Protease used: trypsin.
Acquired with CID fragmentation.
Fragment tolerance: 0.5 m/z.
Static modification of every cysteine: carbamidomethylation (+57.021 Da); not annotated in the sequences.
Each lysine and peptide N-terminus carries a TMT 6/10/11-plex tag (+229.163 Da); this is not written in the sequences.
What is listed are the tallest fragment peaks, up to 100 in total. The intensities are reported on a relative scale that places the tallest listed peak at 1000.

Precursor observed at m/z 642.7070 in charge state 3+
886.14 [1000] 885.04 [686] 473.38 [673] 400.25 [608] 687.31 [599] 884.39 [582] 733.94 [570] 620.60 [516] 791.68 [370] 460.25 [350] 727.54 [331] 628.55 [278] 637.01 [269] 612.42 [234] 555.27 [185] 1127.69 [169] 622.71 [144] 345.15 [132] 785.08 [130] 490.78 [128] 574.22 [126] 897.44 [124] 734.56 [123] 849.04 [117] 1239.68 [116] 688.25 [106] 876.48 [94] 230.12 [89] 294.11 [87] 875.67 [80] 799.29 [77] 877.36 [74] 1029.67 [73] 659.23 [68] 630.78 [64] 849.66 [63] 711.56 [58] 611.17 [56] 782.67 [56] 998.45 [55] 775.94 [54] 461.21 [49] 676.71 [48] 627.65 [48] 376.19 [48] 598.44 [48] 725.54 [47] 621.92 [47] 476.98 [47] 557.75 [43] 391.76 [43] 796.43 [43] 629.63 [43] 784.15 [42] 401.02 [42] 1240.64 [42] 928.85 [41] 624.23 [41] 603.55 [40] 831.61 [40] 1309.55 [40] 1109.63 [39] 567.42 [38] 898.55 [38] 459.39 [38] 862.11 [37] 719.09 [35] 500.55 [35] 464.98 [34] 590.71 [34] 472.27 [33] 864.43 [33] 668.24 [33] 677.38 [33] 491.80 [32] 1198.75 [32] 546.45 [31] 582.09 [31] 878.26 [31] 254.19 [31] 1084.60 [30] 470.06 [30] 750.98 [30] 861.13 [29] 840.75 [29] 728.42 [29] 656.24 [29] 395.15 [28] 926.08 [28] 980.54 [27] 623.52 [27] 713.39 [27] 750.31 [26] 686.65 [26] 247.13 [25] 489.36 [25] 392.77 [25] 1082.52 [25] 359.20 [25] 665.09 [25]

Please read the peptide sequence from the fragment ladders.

The 3+ precursor at m/z 642.7070 corresponds to a neutral mass of 1925.099 Da.

y ladder (C-terminus first), start = water + proton (19.018):
y1 376.19: +357.17 = K(+229.16)
y2 473.38: +97.19 = P
y? 1029.67: +556.29 = an unresolved gap
y? 1239.68: +210.01 = a gap (could be L/I + P, in either order)
The last y ion falls 686.43 short of MH+, which corresponds to an unresolved gap

b series (read from the N-terminus; start 1.007, a proton):
b1 345.15: +344.14 = D with the terminal +229.16
b2 460.25: +115.10 = D
b3 574.22: +113.97 = N
b4 687.31: +113.09 = L/I
b6 897.44: +210.13 = a gap (could be L/I + P, in either order)
b7 998.45: +101.01 = T
b8 1127.69: +129.24 = E

Given the precursor mass, the b ion at 1127.69 and the y ion at 473.38 break bonds that are 326.04 apart: a mass that would fit Y + Y

From these steps alone: DDNL{210.13}TE{326.04}PK. Mass does not tell L from I, so L stands for either.

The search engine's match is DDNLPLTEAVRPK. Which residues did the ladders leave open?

210.13 = PL (calculated 210.137)
326.04 = AVR (calculated 326.207)
Its calculated mass is 1925.099 Da, and the precursor gives 1925.099.

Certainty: high, 99%
What each peak is: 376.19 (y1+), 473.38 (y2+), 400.25 (y5++), 1029.67 (y7+), 1239.68 (y9+), 620.60 (y9++), 733.94 (y11++), 791.68 (y12++), 345.15 (b1+), 460.25 (b2+), 574.22 (b3+), 687.31 (b4+), 897.44 (b6+), 998.45 (b7+), 1127.69 (b8+), 727.54 (b11++), 775.94 (b12++), 359.20 (y1-NH3+), 612.42 (y3-NH3+), 980.54 (b7-H2O+), 490.78 (b7-H2O++), 555.27 (b8-H2O++), 637.01 (precursor-H2O+++), 461.21 (b2+ M+1), 688.25 (b4+ M+1), 898.55 (b6+ M+1), 1240.64 (y9+ M+1)